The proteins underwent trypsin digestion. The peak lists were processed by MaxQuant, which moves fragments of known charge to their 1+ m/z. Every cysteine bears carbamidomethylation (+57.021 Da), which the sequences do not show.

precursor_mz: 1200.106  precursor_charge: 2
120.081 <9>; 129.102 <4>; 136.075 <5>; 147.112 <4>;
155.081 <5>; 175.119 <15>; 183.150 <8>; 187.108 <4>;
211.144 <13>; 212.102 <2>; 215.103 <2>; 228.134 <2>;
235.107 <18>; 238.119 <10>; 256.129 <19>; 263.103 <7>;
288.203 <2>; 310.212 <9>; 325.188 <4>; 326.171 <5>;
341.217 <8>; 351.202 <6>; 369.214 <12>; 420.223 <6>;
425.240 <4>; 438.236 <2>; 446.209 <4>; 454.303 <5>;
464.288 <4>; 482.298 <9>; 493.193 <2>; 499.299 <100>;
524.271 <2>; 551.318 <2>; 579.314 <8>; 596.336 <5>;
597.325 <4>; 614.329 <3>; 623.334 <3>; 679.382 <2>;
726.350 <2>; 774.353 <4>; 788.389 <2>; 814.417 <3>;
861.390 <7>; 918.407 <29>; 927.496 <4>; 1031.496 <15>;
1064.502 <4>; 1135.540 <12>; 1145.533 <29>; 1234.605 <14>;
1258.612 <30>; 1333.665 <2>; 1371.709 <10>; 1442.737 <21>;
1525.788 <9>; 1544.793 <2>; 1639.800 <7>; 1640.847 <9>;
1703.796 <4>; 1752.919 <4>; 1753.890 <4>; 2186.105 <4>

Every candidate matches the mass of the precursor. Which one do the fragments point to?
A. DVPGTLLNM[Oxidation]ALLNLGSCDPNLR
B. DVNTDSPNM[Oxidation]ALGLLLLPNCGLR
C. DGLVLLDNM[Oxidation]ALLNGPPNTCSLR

The answer is A. How many b and y ions match? 14 for A, 3 for B and 2 for C.

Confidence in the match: very high
Matched peaks: internal PG at 155.081 | y1+ at 175.119 | a2+ at 187.108 | internal PN at 212.102 | b2+ at 215.103 | internal LN at 228.134 | internal PGT-H2O at 238.119 | internal PGT at 256.129 | y2+ at 288.203 | internal PNL at 325.188 | internal LLN at 341.217 | internal PGTL at 369.214 | internal LNM[Oxidation]A at 446.209 | internal LLNL at 454.303 | internal PGTLL at 482.298 | y4+ at 499.299 | internal PGTLLN at 596.336 | y5+ at 614.329 | y6+ at 774.353 | y7+ at 861.390 | y8+ at 918.407 | y9+ at 1031.496 | y10+ at 1145.533 | y11+ at 1258.612 | y12+ at 1371.709 | y13+ at 1442.737 | y15+ at 1703.796